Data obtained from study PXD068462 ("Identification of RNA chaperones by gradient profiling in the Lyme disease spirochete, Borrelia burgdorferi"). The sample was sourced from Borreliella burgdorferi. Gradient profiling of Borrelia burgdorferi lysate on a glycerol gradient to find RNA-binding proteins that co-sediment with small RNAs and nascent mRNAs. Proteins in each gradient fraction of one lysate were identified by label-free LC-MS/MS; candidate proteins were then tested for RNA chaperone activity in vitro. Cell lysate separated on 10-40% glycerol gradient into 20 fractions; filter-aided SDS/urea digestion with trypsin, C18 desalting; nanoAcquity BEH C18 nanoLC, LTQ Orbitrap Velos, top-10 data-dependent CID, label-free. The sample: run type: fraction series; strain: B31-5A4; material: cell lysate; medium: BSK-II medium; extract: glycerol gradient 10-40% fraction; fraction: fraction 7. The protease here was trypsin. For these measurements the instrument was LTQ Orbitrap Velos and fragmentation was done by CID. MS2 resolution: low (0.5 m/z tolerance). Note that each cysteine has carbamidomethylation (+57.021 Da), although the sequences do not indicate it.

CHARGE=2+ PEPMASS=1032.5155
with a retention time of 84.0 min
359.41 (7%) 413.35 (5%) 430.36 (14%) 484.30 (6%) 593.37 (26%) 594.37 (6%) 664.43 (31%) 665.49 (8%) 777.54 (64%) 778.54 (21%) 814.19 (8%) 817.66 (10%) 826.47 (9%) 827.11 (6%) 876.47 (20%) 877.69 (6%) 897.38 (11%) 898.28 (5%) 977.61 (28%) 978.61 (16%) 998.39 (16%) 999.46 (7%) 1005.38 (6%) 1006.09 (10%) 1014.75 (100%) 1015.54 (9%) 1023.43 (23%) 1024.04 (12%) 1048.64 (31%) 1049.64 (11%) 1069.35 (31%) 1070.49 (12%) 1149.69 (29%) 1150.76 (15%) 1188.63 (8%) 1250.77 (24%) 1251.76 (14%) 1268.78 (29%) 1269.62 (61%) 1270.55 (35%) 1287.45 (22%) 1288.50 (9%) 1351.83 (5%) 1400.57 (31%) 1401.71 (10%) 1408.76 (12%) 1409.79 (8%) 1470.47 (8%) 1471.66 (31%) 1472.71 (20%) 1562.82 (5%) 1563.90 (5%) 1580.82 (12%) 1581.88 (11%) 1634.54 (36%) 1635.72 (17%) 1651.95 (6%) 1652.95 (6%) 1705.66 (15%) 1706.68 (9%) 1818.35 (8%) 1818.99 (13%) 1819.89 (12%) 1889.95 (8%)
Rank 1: TN[-17.0265]DVAGDGTTTATVLAYAIAR
P(correct): 0.70
Could also be: none of these 0.30
Observed mass: 2063.016 Da
Labelled peaks:
359.41 (7%) [y3] 413.35 (5%) [?] 430.36 (14%) [y4] 484.30 (6%) [b5] 593.37 (26%) [y5] 594.37 (6%) [y5 iso1] 664.43 (31%) [y6] 665.49 (8%) [y6 iso1] 777.54 (64%) [y7] 778.54 (21%) [y7 iso1] 814.19 (8%) [b9] 817.66 (10%) [y17-H2O^2] 826.47 (9%) [y17^2] 827.11 (6%) [?] 876.47 (20%) [y8] 877.69 (6%) [?] 897.38 (11%) [b10-H2O] 898.28 (5%) [?] 977.61 (28%) [y9] 978.61 (16%) [y9 iso1] 998.39 (16%) [b11-H2O] 999.46 (7%) [?] 1005.38 (6%) [?] 1006.09 (10%) [?] 1014.75 (100%) [?] 1015.54 (9%) [?] 1023.43 (23%) [precursor-H2O^2] 1024.04 (12%) [?] 1048.64 (31%) [y10] 1049.64 (11%) [y10 iso1] 1069.35 (31%) [b12-H2O] 1070.49 (12%) [?] 1149.69 (29%) [y11] 1150.76 (15%) [y11 iso1] 1188.63 (8%) [b13] 1250.77 (24%) [y12] 1251.76 (14%) [y12 iso1] 1268.78 (29%) [?] 1269.62 (61%) [b14-H2O] 1270.55 (35%) [b14-H2O iso1] 1287.45 (22%) [b14] 1288.50 (9%) [b14 iso1] 1351.83 (5%) [y13] 1400.57 (31%) [b15] 1401.71 (10%) [b15 iso1] 1408.76 (12%) [y14] 1409.79 (8%) [y14 iso1] 1470.47 (8%) [?] 1471.66 (31%) [b16] 1472.71 (20%) [b16 iso1] 1562.82 (5%) [y16-H2O] 1563.90 (5%) [?] 1580.82 (12%) [y16] 1581.88 (11%) [y16 iso1] 1634.54 (36%) [b17] 1635.72 (17%) [b17 iso1] 1651.95 (6%) [y17] 1652.95 (6%) [y17 iso1] 1705.66 (15%) [b18] 1706.68 (9%) [b18 iso1] 1818.35 (8%) [?] 1818.99 (13%) [b19] 1819.89 (12%) [b19 iso1] 1889.95 (8%) [b20]